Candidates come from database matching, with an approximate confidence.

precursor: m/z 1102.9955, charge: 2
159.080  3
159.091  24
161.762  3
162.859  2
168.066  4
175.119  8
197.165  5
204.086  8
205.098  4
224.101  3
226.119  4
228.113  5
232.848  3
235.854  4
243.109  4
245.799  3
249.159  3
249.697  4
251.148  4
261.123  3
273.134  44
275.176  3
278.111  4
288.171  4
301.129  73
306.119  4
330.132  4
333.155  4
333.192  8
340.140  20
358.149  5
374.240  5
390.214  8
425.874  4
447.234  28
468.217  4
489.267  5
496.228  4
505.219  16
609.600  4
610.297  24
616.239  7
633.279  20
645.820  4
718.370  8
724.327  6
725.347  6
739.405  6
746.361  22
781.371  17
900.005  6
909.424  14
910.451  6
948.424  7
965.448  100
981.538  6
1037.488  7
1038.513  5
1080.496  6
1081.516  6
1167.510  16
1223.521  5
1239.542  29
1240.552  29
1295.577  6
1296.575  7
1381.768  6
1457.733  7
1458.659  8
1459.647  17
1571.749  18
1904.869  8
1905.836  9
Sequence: HYGFQLYQSDPSGNYGGWK picked at isotope +1
Posterior probability: 0.90
Modified residues: none
Bond coverage: 12 of 18
Protein: Proteasome subunit alpha type-4 (PSMA4, P25789)
Position in protein: 142-160
Neutral mass: 2203.976 Da (M+1 peak)
Order not fixed by the main ion series: H1-Y2, S9-D10, P11-N14, W18-K19
Fragment assignments: y9 965.448; b2 301.129; a2 273.134; b10 isotope 1240.552; b10 1239.542; y4 447.234; Imm-W 159.091; y5 610.297; b6 746.361; b5 633.279; b3-18 340.140; b4 505.219; y11 1167.510; b7 909.424; y3 390.214; y2 333.192; a6 718.370; b8 1037.488; y9-17 948.424; b3 358.149; int. GFQ 333.155; int. GF 205.098

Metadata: The specimen is from Homo sapiens. Experimental condition: material: colon mucosa biopsy; clinical group: rheumatoid arthritis, gastrointestinal healthy; method: label-free LC-MS/MS, Q Exactive Plus, positive DDA. Proteolysis: trypsin. Fragmentation: HCD.